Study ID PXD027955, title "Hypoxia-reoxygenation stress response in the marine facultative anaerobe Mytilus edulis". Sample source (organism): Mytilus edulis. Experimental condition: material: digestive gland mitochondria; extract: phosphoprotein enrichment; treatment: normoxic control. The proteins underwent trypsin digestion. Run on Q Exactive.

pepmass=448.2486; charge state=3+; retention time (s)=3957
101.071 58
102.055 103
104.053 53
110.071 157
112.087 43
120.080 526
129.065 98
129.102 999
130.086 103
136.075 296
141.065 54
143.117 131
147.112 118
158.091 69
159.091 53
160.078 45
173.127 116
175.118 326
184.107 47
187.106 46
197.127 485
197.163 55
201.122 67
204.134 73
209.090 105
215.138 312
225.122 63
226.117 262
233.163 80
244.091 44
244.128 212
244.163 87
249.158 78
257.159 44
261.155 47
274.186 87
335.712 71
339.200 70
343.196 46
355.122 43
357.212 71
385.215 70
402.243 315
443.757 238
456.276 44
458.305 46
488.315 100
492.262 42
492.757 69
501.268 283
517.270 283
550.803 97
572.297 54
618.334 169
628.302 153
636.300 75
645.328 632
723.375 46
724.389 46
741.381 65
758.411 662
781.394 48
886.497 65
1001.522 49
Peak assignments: 175.118 = y1; 274.186 = y2; 402.243 = y3; 517.270 = y4; 645.328 = y5; 758.411 = y6; 886.497 = y7; 443.757 = y7^2; 1001.522 = y8; 501.268 = y8^2; 550.803 = y9^2; 158.091 = y1-17; 257.159 = y2-17; 385.215 = y3-17; 628.302 = y5-17; 741.381 = y6-17; 492.262 = y8-18^2; 492.757 = y8-17^2; 225.122 = b2-18; 102.055 = a1; 215.138 = a2; 244.091 = internal-QD; 244.128 = internal-DK; 343.196 = internal-VDK; 357.212 = internal-DKL; 456.276 = internal-LVDK; 101.071 = imm(Q); 112.087 = imm(R-17)
Candidate: ELVDKLQDQVR [0.99]
Calculated mass: 1341.7252 Da | Precursor error: -0.9 ppm | Intensity explained: 48% | Taxon: Mytilus edulis